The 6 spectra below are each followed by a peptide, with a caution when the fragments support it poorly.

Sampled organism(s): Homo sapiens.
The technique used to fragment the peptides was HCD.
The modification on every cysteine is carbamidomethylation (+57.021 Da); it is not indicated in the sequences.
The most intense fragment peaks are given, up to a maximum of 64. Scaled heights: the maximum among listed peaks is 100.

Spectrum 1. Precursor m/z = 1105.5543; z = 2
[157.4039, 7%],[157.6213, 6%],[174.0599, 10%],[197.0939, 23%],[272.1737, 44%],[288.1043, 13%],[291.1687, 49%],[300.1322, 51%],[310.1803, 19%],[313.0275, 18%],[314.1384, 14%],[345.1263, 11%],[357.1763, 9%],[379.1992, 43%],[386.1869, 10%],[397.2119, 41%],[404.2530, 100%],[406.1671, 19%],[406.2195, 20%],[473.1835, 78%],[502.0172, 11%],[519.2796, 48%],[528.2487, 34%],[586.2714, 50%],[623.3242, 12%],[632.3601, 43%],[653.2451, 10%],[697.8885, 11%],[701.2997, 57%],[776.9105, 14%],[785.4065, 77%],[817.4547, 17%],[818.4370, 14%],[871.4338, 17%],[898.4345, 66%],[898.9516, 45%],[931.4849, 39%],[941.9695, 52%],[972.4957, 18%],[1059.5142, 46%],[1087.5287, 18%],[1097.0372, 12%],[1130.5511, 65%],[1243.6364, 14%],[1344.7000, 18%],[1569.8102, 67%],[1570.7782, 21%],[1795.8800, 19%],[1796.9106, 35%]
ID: [+42.0106]-TAISPEPQTLASTEQNEVPR, high
Bond coverage: 9 of 19
Annotated peaks: 272.17 is y2, 871.43 is y7, 1059.51 is y9, 1130.55 is y10, 1243.64 is y11, 1344.70 is y12, 1569.81 is y14, 785.41 is y14++, 1795.88 is y16, 941.97 is y17++, 197.09 is b2-H2O, 310.18 is b3-H2O, 397.21 is b4-H2O, 1097.04 is p-NH3++, 314.14 is int. SPE

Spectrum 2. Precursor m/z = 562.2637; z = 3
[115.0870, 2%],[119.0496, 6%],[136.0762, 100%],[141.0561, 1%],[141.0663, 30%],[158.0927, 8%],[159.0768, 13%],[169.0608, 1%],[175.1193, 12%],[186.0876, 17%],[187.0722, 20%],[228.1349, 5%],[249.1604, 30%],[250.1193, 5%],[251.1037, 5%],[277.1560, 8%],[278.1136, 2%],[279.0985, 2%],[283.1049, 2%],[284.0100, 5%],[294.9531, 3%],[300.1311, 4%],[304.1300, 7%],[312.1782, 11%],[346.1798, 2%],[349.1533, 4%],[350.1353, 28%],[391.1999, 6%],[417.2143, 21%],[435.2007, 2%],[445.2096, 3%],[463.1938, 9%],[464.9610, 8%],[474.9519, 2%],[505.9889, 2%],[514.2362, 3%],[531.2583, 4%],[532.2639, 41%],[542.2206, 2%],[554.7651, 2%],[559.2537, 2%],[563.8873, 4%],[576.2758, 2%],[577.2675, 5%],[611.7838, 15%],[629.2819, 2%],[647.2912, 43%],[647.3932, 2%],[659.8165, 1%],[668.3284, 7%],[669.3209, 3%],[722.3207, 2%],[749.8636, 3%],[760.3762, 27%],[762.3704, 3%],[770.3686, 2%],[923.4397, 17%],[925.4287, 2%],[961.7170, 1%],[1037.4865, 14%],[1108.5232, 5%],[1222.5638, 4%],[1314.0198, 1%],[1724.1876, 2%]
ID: ADYINANYIDGYHR, very high
Bond coverage: 11 of 13
Annotated peaks: 175.12 is y1, 312.18 is y2, 532.26 is y4, 647.29 is y5, 760.38 is y6, 923.44 is y7, 1037.49 is y8, 1108.52 is y9, 554.77 is y9++, 1222.56 is y10, 611.78 is y10++, 668.33 is y11++, 749.86 is y12++, 187.07 is b2, 350.14 is b3, 577.27 is b5, 158.09 is y1-NH3, 629.28 is y5-H2O, 659.82 is y11-NH3++, 169.06 is b2-H2O, 445.21 is b4-H2O, 559.25 is b5-H2O, 159.08 is a2, 186.09 is int. NA, 228.13 is int. IN, 249.16 is int. YI-CO, 250.12 is int. NY-CO, 251.10 is int. DY-CO, 277.16 is int. YI, 278.11 is int. NY, 279.10 is int. DY, 300.13 is int. NAN, 349.15 is int. ANY, 391.20 is int. YIN, 463.19 is int. NANY, 136.08 is imm(Y)

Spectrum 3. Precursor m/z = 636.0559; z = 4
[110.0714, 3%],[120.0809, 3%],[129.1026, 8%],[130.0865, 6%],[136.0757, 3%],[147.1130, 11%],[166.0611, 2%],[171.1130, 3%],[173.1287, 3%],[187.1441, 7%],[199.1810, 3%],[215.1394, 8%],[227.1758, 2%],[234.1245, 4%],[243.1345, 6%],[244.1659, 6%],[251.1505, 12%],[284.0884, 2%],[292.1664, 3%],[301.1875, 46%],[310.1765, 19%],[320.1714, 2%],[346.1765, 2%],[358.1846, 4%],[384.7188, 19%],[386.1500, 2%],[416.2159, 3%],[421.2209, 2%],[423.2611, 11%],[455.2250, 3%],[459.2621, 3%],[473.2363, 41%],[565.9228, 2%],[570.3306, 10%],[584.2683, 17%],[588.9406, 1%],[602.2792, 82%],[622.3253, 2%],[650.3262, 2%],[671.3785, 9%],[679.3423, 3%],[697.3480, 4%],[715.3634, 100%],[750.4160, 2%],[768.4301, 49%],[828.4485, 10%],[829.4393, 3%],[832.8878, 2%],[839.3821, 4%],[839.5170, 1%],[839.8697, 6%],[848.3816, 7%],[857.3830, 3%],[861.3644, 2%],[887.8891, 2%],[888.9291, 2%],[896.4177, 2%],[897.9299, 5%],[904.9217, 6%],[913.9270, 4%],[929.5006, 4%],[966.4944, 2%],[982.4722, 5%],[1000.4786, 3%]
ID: ATWENENKIHCTQTLLEGDGPK, high
Bond coverage: 9 of 21
Annotated peaks: 147.11 is y1, 244.17 is y2, 301.19 is y3, 416.22 is y4, 473.24 is y5, 602.28 is y6, 715.36 is y7, 358.18 is y7++, 828.45 is y8, 929.50 is y9, 857.38 is b14++, 913.93 is b15++, 129.10 is y1-H2O, 130.09 is y1-NH3, 455.23 is y5-H2O, 584.27 is y6-H2O, 697.35 is y7-H2O, 848.38 is b14-H2O++, 904.92 is b15-H2O++, 187.14 is int. TL-CO, 199.18 is int. LL-CO, 215.14 is int. TL, 227.18 is int. LL, 243.13 is int. LE, 251.15 is int. IH, 110.07 is imm(H)

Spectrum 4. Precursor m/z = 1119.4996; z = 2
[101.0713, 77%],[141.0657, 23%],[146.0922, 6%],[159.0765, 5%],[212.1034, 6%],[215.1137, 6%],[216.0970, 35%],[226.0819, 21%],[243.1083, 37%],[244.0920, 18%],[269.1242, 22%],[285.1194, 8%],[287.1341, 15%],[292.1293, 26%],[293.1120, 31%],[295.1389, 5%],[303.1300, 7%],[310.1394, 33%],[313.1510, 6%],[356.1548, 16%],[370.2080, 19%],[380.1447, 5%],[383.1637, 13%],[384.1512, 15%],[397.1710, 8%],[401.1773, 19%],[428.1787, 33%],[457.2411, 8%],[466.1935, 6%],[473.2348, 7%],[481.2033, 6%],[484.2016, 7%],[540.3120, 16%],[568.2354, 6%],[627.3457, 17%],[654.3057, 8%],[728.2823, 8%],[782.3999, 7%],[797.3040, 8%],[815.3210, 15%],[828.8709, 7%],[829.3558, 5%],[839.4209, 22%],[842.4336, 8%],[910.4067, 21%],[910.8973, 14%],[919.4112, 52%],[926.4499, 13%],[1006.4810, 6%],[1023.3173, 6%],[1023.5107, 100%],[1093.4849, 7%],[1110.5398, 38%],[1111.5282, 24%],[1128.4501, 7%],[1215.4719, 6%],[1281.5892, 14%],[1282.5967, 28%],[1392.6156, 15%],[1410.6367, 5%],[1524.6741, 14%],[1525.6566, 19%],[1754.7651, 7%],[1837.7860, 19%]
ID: GTQNPSQDQGN[+0.9840]SPSGKGISSQY, low; alternatively GTQNPSQDQ[+0.9840]GNSPSGKGISSQY, very low
Same sequence; the site is what is uncertain.
Annotated peaks for the leading candidate: 310.14 is y2, 397.17 is y3, 484.20 is y4, 654.31 is y6, 782.40 is y7, 839.42 is y8, 926.45 is y9, 1023.51 is y10, 1110.54 is y11, 1282.60 is y13, 1410.64 is y14, 1525.66 is y15, 1837.79 is y18, 919.41 is y18++, 159.08 is b2, 287.13 is b3, 401.18 is b4, 1128.45 is b11, 1215.47 is b12, 1754.77 is b18, 292.13 is y2-H2O, 293.11 is y2-NH3, 380.14 is y3-NH3, 466.19 is y4-H2O, 1006.48 is y10-NH3, 1392.62 is y14-H2O, 910.41 is y18-H2O++, 910.90 is y18-NH3++, 141.07 is b2-H2O, 269.12 is b3-H2O, 383.16 is b4-H2O, 384.15 is b4-NH3, 481.20 is b5-NH3, 568.24 is b6-NH3, 212.10 is int. NP, 215.11 is int. QN-CO, 216.10 is int. SQ, 243.11 is int. QN, 244.09 is int. QD, 285.12 is int. SSQ-H2O, 295.14 is int. PSQ-H2O, 303.13 is int. SSQ, 313.15 is int. PSQ, 370.21 is int. PSGK, 428.18 is int. PSQD, 540.31 is int. PSGKGI, 101.07 is imm(Q)

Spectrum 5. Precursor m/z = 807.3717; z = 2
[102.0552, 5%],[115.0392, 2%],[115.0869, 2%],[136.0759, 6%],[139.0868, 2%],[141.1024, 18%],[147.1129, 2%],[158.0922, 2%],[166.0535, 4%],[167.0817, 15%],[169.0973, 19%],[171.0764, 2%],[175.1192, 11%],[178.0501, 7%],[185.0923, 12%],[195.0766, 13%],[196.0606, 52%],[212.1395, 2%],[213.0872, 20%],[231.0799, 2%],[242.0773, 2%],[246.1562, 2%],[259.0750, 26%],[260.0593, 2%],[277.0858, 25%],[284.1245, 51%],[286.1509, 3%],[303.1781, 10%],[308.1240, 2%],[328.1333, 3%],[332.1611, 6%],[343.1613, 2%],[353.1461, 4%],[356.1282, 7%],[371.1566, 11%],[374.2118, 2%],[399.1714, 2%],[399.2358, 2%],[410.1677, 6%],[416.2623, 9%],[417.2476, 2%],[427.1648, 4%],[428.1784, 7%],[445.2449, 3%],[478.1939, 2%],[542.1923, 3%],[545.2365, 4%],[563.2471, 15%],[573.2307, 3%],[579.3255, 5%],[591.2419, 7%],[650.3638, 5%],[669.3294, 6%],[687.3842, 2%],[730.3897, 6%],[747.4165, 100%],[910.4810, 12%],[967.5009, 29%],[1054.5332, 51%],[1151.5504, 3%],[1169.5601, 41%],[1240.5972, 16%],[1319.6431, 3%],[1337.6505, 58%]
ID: EM[+15.9949]PADSGYPAYLGAR, very high
Bond coverage: 13 of 14
Annotated peaks: 175.12 is y1, 246.16 is y2, 303.18 is y3, 416.26 is y4, 579.33 is y5, 650.36 is y6, 747.42 is y7, 374.21 is y7++, 910.48 is y8, 967.50 is y9, 1054.53 is y10, 1169.56 is y11, 1240.60 is y12, 1337.65 is y13, 669.33 is y13++, 277.09 is b2, 158.09 is y1-NH3, 286.15 is y3-NH3, 399.24 is y4-NH3, 730.39 is y7-NH3, 1151.55 is y11-H2O, 1319.64 is y13-H2O, 213.09 is b2-CH4SO, 259.08 is b2-H2O, 356.13 is b3-H2O, 427.16 is b4-H2O, 542.19 is b5-H2O, 102.06 is a1, 141.10 is int. PA-CO, 169.10 is int. PA, 284.12 is int. PAD, 308.12 is int. SGY, 332.16 is int. YPA, 371.16 is int. PADS, 428.18 is int. PADSG, 445.24 is int. PAYL, 591.24 is int. PADSGY, 136.08 is imm(Y)

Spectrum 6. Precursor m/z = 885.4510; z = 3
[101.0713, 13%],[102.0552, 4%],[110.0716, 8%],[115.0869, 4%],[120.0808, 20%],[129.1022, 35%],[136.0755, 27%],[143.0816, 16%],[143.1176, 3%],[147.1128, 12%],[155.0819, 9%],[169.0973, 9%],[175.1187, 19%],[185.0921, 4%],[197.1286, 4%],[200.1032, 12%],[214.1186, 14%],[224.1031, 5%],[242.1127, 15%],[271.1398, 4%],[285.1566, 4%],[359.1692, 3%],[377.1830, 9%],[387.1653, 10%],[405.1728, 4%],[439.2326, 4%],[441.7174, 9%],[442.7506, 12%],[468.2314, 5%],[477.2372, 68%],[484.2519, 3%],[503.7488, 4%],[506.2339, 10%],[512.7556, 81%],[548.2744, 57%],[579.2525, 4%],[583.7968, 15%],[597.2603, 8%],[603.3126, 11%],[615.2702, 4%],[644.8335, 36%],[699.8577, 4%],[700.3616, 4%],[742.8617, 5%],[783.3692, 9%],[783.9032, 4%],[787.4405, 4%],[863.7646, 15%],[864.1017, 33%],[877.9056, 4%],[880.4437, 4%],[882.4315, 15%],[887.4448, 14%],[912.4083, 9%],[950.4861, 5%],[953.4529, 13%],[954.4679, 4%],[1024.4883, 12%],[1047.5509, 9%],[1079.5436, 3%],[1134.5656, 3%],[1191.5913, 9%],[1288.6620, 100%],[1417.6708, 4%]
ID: ASGPSGSAPAVAAAAAQPGSYPALSAQAAR isolated at M+1, high
Bond coverage: 12 of 29
Annotated peaks: 175.12 is y1, 603.31 is y6, 787.44 is y8, 442.75 is y9++, 1047.55 is y10, 1191.59 is y12, 1288.66 is y13, 644.83 is y13++, 615.27 is b8, 783.37 is b10, 882.43 is b11, 953.45 is b12, 1024.49 is b13, 699.86 is y14-H2O++, 700.36 is y14-NH3++, 597.26 is b8-H2O, 214.12 is int. AAA, 224.10 is int. SGP-H2O, 242.11 is int. SGP, 271.14 is int. AAQ, 285.16 is int. AAAA, 405.17 is int. PGSY, 101.07 is imm(Q), 136.08 is imm(Y)